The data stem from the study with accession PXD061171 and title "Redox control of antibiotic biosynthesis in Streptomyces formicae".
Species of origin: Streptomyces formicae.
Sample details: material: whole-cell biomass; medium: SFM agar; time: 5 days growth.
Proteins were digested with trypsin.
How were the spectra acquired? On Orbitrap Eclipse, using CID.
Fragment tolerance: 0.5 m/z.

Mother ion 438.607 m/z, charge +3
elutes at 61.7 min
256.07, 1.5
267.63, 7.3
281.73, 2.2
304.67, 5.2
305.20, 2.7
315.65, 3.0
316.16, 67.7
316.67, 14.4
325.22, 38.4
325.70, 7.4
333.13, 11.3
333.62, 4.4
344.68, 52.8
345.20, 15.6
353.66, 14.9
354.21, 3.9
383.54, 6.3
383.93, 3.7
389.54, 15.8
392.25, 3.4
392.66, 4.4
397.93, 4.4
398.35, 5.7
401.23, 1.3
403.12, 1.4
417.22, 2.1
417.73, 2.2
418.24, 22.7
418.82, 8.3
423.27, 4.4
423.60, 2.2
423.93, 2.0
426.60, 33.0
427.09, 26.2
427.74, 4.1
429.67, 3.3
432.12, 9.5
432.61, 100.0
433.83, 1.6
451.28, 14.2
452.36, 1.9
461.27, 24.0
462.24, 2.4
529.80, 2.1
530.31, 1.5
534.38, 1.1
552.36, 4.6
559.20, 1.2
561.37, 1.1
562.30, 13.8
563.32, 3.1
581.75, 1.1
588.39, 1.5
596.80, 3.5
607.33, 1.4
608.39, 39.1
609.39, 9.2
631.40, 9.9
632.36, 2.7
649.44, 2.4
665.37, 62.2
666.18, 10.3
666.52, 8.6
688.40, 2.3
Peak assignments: 451.28 (y1), 552.36 (y2), 649.44 (y3), 325.22 (y3 2+), 353.66 (y4 2+), 427.09 (y5 2+), 461.27 (b2), 608.39 (b3), 665.37 (b4), 333.13 (b4 2+), 432.12 (b6 2+), 631.40 (y3-H2O), 418.24 (y5-H2O 2+), 452.36 (y1 isotope), 462.24 (b2 isotope), 609.39 (b3 isotope), 666.18 (b4 isotope)
Sequences that fit:
- [+304.2071]-GVFGPTK[+304.2071] (prob. 0.99)
PTMs: a TMTpro tag on the N-terminus and a TMTpro tag on K7 | Formula: C49[13C]14H102N10[15N]4O15 | Monoisotopic mass: 1312.8000 Da | Backbone bonds with an ion: 5 of 6 | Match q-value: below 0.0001 | From protein: Desferrioxamine E transporter (KY5_2920, A0A291Q8Q3) | Position in protein: 93-99 | Observed mass: 1312.799 Da | Order not fixed by the main ion series: G1-V2